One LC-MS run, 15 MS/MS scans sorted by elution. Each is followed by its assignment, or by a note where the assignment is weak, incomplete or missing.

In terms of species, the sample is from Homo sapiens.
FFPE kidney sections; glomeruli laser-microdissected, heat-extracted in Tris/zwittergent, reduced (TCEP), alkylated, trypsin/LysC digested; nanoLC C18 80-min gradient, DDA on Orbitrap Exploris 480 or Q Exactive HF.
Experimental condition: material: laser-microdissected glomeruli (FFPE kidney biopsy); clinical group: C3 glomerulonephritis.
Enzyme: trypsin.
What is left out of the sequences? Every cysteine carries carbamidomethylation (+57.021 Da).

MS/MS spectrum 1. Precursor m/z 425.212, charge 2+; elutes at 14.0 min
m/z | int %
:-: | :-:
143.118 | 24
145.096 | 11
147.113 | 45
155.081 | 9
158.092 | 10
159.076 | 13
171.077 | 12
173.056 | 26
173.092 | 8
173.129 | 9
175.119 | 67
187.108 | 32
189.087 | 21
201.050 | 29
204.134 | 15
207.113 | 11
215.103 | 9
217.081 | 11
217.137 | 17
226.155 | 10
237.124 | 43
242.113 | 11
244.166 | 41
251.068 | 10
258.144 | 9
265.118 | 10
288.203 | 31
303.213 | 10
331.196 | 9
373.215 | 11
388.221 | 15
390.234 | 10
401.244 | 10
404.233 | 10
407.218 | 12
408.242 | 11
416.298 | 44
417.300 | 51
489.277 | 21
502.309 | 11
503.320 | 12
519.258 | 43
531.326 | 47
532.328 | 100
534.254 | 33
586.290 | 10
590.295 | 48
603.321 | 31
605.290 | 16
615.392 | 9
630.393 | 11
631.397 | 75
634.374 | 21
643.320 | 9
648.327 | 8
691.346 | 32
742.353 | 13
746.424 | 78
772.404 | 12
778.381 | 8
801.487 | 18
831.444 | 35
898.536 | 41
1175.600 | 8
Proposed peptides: {"ASTAMGSPK": "99%"}
Organism: Homo sapiens
Peak assignments: y6 at 590.295 | y1 at 147.113 | y5 at 519.258 | y2 at 244.166 | y7 at 691.346 | y4 at 388.221 | b2 at 159.076 | b3-H2O at 242.113 | y2-H2O at 226.155 | y3 at 331.196 | y8 at 778.381

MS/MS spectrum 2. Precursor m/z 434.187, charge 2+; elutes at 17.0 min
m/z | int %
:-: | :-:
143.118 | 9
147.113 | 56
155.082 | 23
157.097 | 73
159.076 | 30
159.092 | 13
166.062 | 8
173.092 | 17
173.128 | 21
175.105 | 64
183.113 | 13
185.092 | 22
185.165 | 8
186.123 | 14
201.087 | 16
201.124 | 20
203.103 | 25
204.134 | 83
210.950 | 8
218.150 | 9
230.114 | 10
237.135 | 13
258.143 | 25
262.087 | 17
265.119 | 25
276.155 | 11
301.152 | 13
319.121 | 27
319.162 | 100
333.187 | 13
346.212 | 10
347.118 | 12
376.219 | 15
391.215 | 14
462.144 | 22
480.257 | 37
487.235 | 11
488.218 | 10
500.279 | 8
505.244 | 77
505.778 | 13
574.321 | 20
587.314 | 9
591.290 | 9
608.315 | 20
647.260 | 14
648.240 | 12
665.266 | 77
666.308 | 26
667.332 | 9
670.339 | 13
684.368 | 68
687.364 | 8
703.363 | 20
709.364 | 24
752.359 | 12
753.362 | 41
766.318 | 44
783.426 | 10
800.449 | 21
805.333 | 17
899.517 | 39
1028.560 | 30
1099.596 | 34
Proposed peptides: {"TTCWDGK": "99%"}
Peak assignments: y3 at 319.162 | y2 at 204.134 | y4 at 505.244 | y5 at 665.266 | a2 at 175.105 | y1 at 147.113 | y6 at 766.318 | b2 at 203.103 | internal-CWD at 462.144 | b2-H2O at 185.092 | y2-H2O at 186.123 | y5-H2O at 647.260 | imm(W) at 159.092 | y3-H2O at 301.152 | y5-NH3 at 648.240 | y4-H2O at 487.235 | y4-NH3 at 488.218

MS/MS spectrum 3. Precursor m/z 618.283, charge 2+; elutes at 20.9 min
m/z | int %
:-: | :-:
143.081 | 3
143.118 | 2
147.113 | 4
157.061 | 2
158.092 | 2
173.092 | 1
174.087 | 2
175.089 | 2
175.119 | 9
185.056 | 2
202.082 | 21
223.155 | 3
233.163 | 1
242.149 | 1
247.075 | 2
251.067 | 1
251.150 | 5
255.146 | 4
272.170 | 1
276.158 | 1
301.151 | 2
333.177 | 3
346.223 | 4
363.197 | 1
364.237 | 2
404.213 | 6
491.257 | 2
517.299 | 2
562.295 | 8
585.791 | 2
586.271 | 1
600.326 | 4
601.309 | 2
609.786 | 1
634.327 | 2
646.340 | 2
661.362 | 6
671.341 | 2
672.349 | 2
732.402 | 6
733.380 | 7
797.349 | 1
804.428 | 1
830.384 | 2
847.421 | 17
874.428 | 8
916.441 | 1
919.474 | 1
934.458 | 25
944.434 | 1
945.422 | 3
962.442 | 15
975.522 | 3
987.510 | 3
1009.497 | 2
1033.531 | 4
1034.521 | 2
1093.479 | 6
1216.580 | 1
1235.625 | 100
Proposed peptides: {"AAMDNSEIAGEK": "99%"}
Organism: Homo sapiens
Peak assignments: y8 at 847.421 | y9 at 962.442 | y10 at 1093.479 | y4 at 404.213 | y1 at 147.113 | b2 at 143.081 | y9-NH3 at 945.422 | y3 at 333.177 | y5 at 517.299 | y6 at 646.340 | y8-NH3 at 830.384 | y9-H2O at 944.434 | internal-IAG at 242.149 | y2 at 276.158

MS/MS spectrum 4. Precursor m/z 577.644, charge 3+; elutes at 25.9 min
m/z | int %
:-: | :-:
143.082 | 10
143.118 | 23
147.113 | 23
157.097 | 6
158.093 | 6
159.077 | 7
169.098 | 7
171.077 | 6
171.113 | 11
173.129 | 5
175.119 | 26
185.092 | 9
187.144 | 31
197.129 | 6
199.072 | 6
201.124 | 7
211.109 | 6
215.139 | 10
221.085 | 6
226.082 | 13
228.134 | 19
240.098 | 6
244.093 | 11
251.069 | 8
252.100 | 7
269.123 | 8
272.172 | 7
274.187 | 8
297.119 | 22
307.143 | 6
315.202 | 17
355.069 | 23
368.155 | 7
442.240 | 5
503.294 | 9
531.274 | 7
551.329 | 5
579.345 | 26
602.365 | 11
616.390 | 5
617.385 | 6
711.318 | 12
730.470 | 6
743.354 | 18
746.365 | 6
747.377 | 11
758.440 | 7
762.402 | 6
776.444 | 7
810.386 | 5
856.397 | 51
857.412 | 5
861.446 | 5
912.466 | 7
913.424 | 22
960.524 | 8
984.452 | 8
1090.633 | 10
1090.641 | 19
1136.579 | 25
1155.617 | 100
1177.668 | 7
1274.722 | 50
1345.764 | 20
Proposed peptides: {"ENAAAPSPVRAPAPSPAK": "90%"}
Organism: Homo sapiens
Peak assignments: y13 at 1274.722 | y1 at 147.113 | b3-H2O at 297.119 | y14 at 1345.764 | y3 at 315.202 | b2-H2O at 226.082 | b2 at 244.093 | y11 at 1090.633 | y2-NH3 at 201.124 | y12 at 1177.668 | b4-H2O at 368.155

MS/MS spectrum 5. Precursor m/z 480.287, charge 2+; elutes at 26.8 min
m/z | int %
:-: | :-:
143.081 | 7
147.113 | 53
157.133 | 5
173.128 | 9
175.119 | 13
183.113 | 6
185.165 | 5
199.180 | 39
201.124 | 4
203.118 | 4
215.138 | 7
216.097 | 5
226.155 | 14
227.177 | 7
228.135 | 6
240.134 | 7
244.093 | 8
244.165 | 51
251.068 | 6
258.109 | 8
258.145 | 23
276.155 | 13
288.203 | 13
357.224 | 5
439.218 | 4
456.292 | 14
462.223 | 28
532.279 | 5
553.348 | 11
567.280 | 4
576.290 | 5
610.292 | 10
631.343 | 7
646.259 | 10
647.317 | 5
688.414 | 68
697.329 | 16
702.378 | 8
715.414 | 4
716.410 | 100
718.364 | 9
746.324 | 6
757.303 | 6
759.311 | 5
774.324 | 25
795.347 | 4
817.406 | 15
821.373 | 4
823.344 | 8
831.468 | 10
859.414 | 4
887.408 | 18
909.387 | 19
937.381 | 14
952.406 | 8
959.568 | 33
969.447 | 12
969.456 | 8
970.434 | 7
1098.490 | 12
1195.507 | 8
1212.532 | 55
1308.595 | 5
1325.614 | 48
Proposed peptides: {"TVRVPYPK": "99%"}
Organism: Homo sapiens
Peak assignments: b6 at 716.410 | a6 at 688.414 | y1 at 147.113 | y2 at 244.165 | p at 959.568 | b4 at 456.292 | y2-H2O at 226.155 | b5 at 553.348 | a2 at 173.128 | b2-H2O at 183.113 | b3 at 357.224 | b2 at 201.124
Probable second peptide in the scan: ILNEMRDQYEK, 3+, precursor 480.24. Ions: b2 at 227.177 | y2 at 276.155 | y3 at 439.218 | y4 at 567.280 | y7 at 969.447 | y8 at 1098.490 | y9 at 1212.532 | y10 at 1325.614

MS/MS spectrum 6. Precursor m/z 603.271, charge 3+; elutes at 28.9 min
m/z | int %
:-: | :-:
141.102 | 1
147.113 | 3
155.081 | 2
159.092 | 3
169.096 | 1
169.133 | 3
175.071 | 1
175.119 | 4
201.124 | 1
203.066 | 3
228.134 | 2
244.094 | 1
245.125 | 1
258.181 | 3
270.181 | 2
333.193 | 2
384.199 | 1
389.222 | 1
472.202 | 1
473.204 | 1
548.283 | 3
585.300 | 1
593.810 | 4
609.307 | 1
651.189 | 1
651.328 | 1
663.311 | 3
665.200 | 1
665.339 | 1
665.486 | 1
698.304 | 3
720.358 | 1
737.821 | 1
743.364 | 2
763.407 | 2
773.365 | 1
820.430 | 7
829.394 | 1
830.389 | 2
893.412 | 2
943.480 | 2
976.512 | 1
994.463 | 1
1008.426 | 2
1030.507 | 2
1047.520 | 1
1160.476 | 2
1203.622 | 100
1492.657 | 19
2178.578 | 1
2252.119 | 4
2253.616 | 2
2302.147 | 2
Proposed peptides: {"SDLPGSDKDTEDGSAWK": "99%"}
Organism: Homo sapiens
Peak assignments: y14 at 1492.657 | b2 at 203.066 | y1 at 147.113 | y6 at 663.311 | imm(W) at 159.092 | y5 at 548.283 | y13²⁺ at 698.304 | y9 at 1008.426 | y2 at 333.193 | y14-H2O²⁺ at 737.821 | a2 at 175.071

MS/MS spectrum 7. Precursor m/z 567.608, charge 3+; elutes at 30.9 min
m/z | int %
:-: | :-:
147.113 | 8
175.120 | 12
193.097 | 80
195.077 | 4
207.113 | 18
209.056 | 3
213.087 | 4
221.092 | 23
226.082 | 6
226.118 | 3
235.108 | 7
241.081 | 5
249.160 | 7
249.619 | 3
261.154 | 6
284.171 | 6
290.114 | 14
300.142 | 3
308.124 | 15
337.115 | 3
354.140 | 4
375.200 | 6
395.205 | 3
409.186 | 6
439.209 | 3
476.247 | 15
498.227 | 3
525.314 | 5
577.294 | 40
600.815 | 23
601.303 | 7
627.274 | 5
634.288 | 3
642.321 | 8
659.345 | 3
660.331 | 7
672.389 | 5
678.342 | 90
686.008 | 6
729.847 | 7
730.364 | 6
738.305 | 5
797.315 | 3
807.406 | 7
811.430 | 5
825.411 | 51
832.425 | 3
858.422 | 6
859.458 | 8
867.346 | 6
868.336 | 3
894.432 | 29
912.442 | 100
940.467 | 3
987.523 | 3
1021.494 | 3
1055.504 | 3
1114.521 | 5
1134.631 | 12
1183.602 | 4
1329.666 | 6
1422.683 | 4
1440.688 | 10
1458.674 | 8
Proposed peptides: {"ENQEPLRSLEDENK": "90%"}
Organism: Homo sapiens
Peak assignments: y10²⁺ at 600.815 | y1 at 147.113 | b2-H2O at 226.082 | y11 at 1329.666 | y7-NH3²⁺ at 409.186 | y2 at 261.154 | y10-NH3 at 1183.602 | b3-H2O at 354.140
Probable second peptide in the scan: GYSFTTTAER, 2+, precursor 566.77. Ions: y1 at 175.120 | b2 at 221.092 | b3 at 308.124 | y3 at 375.200 | y4 at 476.247 | y5 at 577.294 | y6 at 678.342 | y7 at 825.411 | y8 at 912.442

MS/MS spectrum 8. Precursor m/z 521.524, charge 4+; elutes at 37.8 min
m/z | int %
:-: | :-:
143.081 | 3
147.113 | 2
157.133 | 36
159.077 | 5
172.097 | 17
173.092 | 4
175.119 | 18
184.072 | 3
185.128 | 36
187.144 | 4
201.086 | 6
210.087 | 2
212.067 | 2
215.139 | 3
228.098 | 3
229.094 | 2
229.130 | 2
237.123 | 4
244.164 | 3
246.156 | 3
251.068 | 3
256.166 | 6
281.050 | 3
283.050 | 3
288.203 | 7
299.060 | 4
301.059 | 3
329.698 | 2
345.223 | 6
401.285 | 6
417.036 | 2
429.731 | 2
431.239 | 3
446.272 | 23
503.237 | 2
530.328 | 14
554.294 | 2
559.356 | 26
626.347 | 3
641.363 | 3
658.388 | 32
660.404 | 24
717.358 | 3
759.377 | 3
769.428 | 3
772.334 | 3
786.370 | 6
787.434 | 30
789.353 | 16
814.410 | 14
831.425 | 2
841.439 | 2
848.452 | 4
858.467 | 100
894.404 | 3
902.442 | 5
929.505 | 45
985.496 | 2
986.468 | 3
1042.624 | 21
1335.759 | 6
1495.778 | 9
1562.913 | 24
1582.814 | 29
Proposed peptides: {"ASSAALSCSPRPTPAVVHFK": "90%"}
Organism: Homo sapiens
Peak assignments: y14 at 1582.814 | y13 at 1495.778 | y12 at 1335.759 | b2 at 159.077 | y15²⁺ at 848.452 | b3-H2O at 228.098 | y3 at 431.239 | y1 at 147.113
Probable second peptide in the scan: LAAEQELIR, 2+, precursor 521.80. Ions: y1 at 175.119 | b2 at 185.128 | b3 at 256.166 | y2 at 288.203 | y3 at 401.285 | y4 at 530.328 | y5 at 658.388 | y6 at 787.434 | y7 at 858.467 | y8 at 929.505

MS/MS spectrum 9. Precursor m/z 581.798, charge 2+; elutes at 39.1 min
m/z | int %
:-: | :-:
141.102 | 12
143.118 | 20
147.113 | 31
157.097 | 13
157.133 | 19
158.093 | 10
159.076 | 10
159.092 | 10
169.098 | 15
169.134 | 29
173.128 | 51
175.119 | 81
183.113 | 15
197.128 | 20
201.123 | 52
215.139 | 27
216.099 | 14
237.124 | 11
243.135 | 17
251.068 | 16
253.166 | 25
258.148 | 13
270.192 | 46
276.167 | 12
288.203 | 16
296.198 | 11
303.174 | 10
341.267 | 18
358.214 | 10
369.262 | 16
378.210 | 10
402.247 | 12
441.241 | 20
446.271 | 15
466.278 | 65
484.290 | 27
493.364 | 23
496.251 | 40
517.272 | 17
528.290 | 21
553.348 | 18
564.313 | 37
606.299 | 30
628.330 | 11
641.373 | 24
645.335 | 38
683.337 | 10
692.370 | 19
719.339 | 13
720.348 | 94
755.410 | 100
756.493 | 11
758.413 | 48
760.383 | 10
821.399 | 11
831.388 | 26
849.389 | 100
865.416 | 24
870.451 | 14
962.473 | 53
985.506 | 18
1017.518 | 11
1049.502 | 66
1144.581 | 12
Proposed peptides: {"LSLENCGLTR": "99%"}
Organism: Homo sapiens
Peak assignments: y7 at 849.389 | y6 at 720.348 | y1 at 175.119 | y9 at 1049.502 | y8 at 962.473 | b2 at 201.123 | a2 at 173.128 | y5 at 606.299 | b2-H2O at 183.113 | y4 at 446.271 | y2 at 276.167 | b3-H2O at 296.198 | y1-NH3 at 158.093

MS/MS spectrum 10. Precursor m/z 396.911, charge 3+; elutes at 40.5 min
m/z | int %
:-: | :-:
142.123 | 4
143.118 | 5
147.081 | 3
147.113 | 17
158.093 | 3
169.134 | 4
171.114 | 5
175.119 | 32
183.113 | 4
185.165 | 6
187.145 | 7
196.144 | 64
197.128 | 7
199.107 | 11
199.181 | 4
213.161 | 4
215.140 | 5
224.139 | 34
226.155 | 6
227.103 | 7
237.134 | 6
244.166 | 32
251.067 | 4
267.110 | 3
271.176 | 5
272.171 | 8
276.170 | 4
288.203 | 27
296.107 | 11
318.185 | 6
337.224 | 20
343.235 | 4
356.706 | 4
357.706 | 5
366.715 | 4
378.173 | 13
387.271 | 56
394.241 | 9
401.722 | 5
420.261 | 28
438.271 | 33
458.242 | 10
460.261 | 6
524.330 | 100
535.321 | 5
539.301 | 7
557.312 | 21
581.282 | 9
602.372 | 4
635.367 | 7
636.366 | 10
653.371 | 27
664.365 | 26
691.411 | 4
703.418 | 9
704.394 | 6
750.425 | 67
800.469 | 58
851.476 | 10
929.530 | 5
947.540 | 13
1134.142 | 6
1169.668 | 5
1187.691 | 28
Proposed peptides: {"IKFPTMKVPK": "90%"}
Organism: Homo sapiens
Peak assignments: y7 at 800.469 | y2 at 244.166 | y1 at 147.113 | y8 at 947.540 | y6 at 703.418 | y2-H2O at 226.155 | y8-H2O at 929.530 | y5 at 602.372 | y3 at 343.235

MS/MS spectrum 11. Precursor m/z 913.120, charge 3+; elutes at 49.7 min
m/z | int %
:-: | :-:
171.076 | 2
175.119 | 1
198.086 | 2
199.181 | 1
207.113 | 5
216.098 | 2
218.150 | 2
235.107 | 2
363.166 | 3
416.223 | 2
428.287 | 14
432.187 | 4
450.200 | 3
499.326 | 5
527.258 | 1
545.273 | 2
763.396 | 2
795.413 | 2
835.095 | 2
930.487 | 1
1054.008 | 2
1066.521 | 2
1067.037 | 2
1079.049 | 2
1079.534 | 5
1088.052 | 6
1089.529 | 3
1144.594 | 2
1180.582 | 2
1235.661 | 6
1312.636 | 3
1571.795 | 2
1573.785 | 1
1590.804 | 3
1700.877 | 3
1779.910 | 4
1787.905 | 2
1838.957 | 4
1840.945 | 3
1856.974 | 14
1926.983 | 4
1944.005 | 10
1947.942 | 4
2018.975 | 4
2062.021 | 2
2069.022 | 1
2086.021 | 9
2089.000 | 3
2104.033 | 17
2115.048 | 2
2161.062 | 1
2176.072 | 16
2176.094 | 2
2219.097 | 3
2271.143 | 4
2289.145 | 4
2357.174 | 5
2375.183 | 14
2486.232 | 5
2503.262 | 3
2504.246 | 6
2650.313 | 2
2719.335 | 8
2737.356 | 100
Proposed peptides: {"SFQSLACSPGLPAADRLSYSGRPGSR": "90%"}
Organism: Homo sapiens
Peak assignments: p at 2737.356 | y20 at 2104.033 | y18 at 1856.974 | y23 at 2375.183 | y19 at 1944.005 | y20-H2O at 2086.021 | y11 at 1235.661 | y24+i at 2504.246 | a2 at 207.113 | y21-NH3²⁺ at 1079.534 | y24-NH3 at 2486.232 | y23-H2O at 2357.174 | y19-NH3 at 1926.983 | y18-H2O at 1838.957 | y22-NH3 at 2271.143 | b4-H2O at 432.187 | b4 at 450.200 | y24 at 2503.262 | b3 at 363.166 | b2 at 235.107 | y15-H2O at 1571.795 | y15²⁺ at 795.413 | b5-H2O at 545.273 | y25 at 2650.313 | y4 at 416.223 | y1 at 175.119

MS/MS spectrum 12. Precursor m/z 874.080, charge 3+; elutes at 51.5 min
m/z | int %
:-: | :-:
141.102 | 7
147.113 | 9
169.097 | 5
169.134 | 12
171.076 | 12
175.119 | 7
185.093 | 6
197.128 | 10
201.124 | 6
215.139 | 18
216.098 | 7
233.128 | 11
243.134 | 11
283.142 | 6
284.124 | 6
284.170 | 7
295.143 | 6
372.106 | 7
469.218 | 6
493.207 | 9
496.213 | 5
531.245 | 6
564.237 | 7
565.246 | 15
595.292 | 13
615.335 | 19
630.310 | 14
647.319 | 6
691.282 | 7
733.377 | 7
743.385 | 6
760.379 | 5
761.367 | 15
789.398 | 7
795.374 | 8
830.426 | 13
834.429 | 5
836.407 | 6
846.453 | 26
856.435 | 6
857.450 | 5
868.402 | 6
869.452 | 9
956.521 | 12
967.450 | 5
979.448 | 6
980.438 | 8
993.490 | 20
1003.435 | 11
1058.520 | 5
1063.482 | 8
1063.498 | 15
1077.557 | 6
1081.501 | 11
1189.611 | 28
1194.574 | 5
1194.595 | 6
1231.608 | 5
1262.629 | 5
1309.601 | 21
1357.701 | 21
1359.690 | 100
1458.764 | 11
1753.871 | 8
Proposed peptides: {"SAGASGEMPSQPYPAPVYSQPEELK": "90%"}
Organism: Homo sapiens
Peak assignments: y10 at 1189.611 | y12 at 1357.701 | y8 at 993.490 | y5 at 615.335 | y7 at 830.426 | y1 at 147.113 | b3 at 216.098 | p-NH3³⁺ at 868.402

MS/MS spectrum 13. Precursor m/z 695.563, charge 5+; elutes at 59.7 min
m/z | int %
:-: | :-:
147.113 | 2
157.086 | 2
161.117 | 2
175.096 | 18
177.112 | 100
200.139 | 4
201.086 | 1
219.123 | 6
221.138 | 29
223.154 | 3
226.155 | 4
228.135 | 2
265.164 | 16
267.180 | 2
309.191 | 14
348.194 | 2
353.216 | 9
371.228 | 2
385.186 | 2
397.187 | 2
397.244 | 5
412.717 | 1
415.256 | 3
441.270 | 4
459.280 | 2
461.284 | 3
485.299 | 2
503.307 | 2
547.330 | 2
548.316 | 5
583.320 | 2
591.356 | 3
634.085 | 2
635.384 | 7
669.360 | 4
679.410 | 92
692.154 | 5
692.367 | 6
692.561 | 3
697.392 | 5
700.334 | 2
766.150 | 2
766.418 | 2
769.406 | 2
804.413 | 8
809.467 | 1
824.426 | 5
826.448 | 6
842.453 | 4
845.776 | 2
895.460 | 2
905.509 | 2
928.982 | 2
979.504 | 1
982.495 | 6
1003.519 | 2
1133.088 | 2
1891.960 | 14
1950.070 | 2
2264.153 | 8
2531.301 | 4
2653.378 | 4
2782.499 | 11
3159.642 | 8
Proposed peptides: {"QWVESSPKPMVSLLGSGRPTGSPLSAEFSGTRK": "90%"}
Organism: Homo sapiens
Peak assignments: y19 at 1891.960 | y31 at 3159.642 | b22-H2O at 2264.153 | y9 at 982.495 | p-NH3⁵⁺ at 692.154 | y7 at 824.426 | y5 at 548.316 | y4 at 461.284 | y8 at 895.460 | y6²⁺ at 348.194 | y1 at 147.113 | b3-NH3 at 397.187 | y7²⁺ at 412.717

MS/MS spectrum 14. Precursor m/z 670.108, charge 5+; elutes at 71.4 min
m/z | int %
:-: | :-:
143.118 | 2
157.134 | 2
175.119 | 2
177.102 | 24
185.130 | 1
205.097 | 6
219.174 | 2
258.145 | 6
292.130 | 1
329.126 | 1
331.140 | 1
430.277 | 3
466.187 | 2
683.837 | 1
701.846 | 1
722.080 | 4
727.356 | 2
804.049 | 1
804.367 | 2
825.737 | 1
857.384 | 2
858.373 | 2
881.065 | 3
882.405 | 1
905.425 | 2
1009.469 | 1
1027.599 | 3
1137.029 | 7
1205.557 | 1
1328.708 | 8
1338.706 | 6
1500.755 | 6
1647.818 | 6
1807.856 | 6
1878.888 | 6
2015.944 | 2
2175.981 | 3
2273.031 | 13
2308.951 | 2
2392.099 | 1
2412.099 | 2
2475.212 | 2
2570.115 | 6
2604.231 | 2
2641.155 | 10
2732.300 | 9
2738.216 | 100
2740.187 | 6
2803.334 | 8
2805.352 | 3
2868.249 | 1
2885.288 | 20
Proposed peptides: {"GFSGIFPACHPCHACFGDWDRVVQDLAAR": "99%"}
Organism: Homo sapiens
Peak assignments: y23 at 2738.216 | a2 at 177.102 | y24 at 2885.288 | y19 at 2273.031 | y22 at 2641.155 | y11 at 1328.708 | y19²⁺ at 1137.029 | y16 at 1878.888 | y14 at 1647.818 | y15 at 1807.856 | y13 at 1500.755 | internal-SGI at 258.145 | y21 at 2570.115 | b2 at 205.097 | y4 at 430.277 | y9 at 1027.599 | y22³⁺ at 881.065 | y18 at 2175.981 | internal-PACH at 466.187 | y21³⁺ at 857.384 | y17 at 2015.944 | internal-LA-CO at 157.134 | y1 at 175.119 | internal-PAC at 329.126 | y20-H2O at 2392.099 | b3 at 292.130 | y24-NH3 at 2868.249 | y20²⁺ at 1205.557 | b4-H2O at 331.140 | internal-LA at 185.130

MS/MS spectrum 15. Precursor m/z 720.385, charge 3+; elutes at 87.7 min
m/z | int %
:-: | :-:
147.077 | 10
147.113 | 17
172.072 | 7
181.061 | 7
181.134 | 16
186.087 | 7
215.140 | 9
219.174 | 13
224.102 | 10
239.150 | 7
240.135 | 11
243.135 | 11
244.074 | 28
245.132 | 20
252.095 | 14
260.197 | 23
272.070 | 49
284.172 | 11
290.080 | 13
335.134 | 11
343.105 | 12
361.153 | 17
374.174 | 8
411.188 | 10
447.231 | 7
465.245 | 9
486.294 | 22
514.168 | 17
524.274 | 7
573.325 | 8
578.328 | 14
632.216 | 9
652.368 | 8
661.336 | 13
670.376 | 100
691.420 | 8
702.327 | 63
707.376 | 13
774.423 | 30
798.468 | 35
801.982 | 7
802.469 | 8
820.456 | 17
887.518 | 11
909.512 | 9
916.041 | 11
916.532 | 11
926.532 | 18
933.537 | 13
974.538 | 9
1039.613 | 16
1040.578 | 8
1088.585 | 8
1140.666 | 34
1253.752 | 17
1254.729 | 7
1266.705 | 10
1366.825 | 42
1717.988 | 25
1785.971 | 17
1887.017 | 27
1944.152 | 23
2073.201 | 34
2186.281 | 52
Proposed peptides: {"[Acetyl]-MLTELEKALNSIIDVYHK": "80%", "MLTELEK[Acetyl]ALNSIIDVYHK": "5%"}
Organism: Homo sapiens
Peak assignments, assuming the first: y6 at 774.423 | y1 at 147.113 | y5 at 661.336 | y2 at 284.172 | y7 at 887.518 | y8 at 974.538 | y9 at 1088.585 | y3 at 447.231
Probable second peptide in the scan: ECANGYLELLDHVLLTLQKPSPELK, 4+, precursor 720.88. Ions: y2 at 260.197 | b2 at 290.080 | y4 at 486.294 | y5 at 573.325 | y8 at 926.532 | y10 at 1140.666 | y11 at 1253.752 | y15 at 1717.988 | y18 at 2073.201